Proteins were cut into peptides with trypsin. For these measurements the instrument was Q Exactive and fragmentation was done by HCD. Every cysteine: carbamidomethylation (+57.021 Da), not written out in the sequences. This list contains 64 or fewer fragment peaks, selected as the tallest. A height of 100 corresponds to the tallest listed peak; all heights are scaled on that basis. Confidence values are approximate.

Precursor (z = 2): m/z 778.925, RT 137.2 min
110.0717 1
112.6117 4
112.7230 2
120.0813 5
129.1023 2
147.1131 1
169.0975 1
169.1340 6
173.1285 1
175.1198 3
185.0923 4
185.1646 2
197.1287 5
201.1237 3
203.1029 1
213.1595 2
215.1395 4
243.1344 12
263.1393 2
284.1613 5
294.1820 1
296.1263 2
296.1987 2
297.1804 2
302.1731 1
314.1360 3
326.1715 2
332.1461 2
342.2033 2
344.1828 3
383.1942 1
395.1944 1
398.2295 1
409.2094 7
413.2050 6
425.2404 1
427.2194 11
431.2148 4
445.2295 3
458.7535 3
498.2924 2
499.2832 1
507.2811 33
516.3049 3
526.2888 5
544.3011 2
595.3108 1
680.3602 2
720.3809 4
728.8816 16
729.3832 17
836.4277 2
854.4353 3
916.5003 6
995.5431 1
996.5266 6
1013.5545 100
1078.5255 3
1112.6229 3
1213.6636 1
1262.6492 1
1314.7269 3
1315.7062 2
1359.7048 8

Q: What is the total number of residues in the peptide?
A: 14 residues long.

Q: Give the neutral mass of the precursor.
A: 1555.835 Da, where the mass equals 2 times (m/z − 1.00728).

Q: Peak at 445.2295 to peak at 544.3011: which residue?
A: The separation is 99.0716, consistent with valine (V) at residue mass 99.0684.

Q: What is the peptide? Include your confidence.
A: IETTVPPVGLNFNR
Chance of being right: 0.99

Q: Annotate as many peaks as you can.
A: 120.0813 -> Imm-F | 169.1340 -> internal VP-CO | 173.1285 -> internal TV-CO | 175.1198 -> y1+ | 185.0923 -> internal TT-H2O | 197.1287 -> internal VP | 201.1237 -> internal TV | 203.1029 -> internal TT | 215.1395 -> a2+ | 243.1344 -> b2+ | 284.1613 -> internal TTV-H2O | 294.1820 -> internal VPP | 302.1731 -> internal TTV | 314.1360 -> internal ETT-H2O | 326.1715 -> b3-H2O+ | 332.1461 -> internal ETT | 344.1828 -> b3+ | 427.2194 -> b4-H2O+ | 431.2148 -> internal ETTV | 445.2295 -> b4+ | 458.7535 -> y8++ | 507.2811 -> y9++ | 516.3049 -> a5+ | 526.2888 -> b5-H2O+ | 544.3011 -> b5+ | 720.3809 -> y6+ | 916.5003 -> y8+ | 996.5266 -> y9-NH3+ | 1013.5545 -> y9+ | 1112.6229 -> y10+ | 1213.6636 -> y11+ | 1314.7269 -> y12+

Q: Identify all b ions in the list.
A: b2, b3, b4 and b5.

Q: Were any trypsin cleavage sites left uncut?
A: No, none.

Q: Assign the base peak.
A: m/z 1013.5545 represents y9+, namely the last 9 residues (PPVGLNFNR), charge 1+.